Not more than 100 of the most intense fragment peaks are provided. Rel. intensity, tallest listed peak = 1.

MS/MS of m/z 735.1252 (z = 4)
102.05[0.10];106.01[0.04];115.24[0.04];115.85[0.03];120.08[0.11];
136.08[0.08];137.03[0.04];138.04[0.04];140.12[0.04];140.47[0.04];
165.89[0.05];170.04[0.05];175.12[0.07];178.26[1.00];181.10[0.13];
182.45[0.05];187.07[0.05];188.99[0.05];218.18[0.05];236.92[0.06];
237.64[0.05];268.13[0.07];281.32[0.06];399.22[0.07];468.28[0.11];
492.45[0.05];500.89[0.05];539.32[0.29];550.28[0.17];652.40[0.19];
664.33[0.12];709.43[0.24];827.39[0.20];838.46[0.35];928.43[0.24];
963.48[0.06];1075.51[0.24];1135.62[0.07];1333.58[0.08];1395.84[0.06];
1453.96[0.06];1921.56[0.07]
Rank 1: [+304.2071]-YAIGEPTVPSTLAEEFTYNPFMR 99%
Bonds covered: 13 of 22
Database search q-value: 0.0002
Protein match: Hydroxyacylglutathione hydrolase, mitochondrial (Hagh, Q99KB8)
Protein positions: 253-275
Organism: Mus musculus
Measured neutral mass: 2936.472 Da
Peak annotations: 175.12 -> y1 | 550.28 -> y4 | 664.33 -> y5 | 827.39 -> y6 | 928.43 -> y7 | 1075.51 -> y8 | 1333.58 -> y10 | 468.28 -> b1 | 539.32 -> b2 | 652.40 -> b3 | 709.43 -> b4 | 838.46 -> b5 | 1135.62 -> b8 | 187.07 -> internal-GE | 399.22 -> internal-PSTL | 102.05 -> imm. E | 120.08 -> imm. F | 136.08 -> imm. Y

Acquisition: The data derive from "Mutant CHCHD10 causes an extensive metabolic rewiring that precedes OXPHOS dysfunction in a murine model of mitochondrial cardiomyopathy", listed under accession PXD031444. The specimen is from Mus musculus. Experimental condition: material: heart. Cleavage enzyme: trypsin. Spectra were recorded on Orbitrap Fusion Lumos using HCD fragmentation.